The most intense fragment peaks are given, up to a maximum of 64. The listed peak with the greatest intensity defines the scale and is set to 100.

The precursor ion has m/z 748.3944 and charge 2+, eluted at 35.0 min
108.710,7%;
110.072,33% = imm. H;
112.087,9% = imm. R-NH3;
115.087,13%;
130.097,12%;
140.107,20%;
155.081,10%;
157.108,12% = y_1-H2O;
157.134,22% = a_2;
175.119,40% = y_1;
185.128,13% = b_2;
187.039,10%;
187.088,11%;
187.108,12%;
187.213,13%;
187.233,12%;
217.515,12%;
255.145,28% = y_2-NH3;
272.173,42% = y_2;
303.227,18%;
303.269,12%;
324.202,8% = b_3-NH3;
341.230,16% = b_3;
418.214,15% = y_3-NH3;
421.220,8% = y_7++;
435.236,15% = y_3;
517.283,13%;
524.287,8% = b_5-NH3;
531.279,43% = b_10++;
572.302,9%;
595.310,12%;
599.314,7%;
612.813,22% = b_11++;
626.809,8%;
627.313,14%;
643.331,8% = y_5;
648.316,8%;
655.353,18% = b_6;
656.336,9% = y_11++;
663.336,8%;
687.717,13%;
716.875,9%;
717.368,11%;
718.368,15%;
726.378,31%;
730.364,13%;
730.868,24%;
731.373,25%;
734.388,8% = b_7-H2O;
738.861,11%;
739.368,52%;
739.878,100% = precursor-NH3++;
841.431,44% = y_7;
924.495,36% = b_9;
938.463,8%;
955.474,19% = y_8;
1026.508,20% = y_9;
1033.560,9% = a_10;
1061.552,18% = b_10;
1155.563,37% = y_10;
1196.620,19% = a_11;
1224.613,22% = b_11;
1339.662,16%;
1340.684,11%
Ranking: {"ALREANPTAHYPR": "99%"}
Chemical formula: C65H102N22O19 | Intensity explained: 59% | Backbone bonds with an ion: 10 of 12 | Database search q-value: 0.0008 | Protein match: Necdin (NDN, Q99608) | Residues: 303-315 | Observed mass: 1494.774 Da | Order not fixed by the main ion series: A1-L2, P7-T8

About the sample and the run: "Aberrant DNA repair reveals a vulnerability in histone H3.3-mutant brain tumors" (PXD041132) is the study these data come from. Taxonomy: Homo sapiens. Recorded for this sample: strain: U2OS; material: cells (histone gel bands from total extract). Digestion protease: trypsin. Acquired on Q Exactive HF with HCD.